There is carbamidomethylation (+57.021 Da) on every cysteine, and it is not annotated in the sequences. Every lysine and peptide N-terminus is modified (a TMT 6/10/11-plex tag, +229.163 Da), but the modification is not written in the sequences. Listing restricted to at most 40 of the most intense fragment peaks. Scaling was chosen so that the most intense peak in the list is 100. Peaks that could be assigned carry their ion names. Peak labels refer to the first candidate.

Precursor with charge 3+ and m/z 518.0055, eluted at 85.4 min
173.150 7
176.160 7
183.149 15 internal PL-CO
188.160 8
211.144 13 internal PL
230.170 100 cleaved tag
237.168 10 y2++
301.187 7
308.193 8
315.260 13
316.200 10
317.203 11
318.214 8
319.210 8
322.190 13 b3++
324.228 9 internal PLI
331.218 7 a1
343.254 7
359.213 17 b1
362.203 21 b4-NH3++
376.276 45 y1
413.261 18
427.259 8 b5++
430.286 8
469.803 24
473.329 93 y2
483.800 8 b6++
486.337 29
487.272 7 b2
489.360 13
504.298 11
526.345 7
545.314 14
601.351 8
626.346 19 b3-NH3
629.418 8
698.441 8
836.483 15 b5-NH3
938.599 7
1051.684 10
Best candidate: EQRPLIIPK [very high]
Mods: only the fixed ones
Theoretical neutral mass: 1550.9914 Da
Intensity explained: 61%
Source protein: Pyruvate kinase (EMIHUDRAFT_439215, R1EEU6)
Residues: 352-360

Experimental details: The origin of the sample is Emiliania huxleyi. Protease used: trypsin. Precursors were fragmented using HCD; instrument: Q Exactive HF.